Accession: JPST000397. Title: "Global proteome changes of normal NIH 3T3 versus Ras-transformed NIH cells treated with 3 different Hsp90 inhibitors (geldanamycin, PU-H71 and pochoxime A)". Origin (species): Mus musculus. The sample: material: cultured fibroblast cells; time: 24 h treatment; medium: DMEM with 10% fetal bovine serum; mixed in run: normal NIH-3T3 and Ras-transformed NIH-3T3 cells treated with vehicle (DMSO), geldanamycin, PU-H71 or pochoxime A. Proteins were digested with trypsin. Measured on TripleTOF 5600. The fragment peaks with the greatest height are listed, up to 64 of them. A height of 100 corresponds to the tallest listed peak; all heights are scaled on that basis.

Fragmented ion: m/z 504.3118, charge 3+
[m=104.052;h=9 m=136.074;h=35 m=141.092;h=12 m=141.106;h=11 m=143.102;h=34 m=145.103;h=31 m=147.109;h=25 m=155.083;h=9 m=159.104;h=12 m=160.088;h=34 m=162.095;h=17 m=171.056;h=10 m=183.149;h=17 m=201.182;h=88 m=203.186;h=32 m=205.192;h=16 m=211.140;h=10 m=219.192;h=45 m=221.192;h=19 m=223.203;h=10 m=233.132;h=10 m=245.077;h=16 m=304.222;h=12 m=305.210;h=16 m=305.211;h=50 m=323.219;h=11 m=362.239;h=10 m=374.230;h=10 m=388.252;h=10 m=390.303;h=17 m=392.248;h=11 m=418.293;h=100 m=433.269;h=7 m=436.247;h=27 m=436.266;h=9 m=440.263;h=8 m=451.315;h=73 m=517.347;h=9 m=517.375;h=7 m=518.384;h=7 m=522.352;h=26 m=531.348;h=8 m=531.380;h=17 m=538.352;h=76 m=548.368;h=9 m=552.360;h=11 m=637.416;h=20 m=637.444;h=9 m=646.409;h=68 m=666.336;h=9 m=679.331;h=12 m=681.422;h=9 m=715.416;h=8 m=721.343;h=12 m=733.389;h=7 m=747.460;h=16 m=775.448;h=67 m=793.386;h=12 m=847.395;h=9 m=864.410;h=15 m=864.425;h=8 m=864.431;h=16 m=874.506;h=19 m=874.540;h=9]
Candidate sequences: {"[iTRAQ8plex]-IIDEVVSK[iTRAQ8plex]": 0.99}
Calculated mass: 1509.9228 Da
Bond coverage: 7 of 7
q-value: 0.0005
Order not shown by the fragments: none
Peak assignments:
ion	m/z
b1	418.293
y2	538.352
y1	451.315
b3	646.409
b4	775.448
intact tag	305.211
y3	637.416
b5	874.506
b2	531.380
a1	390.303
y5++	433.269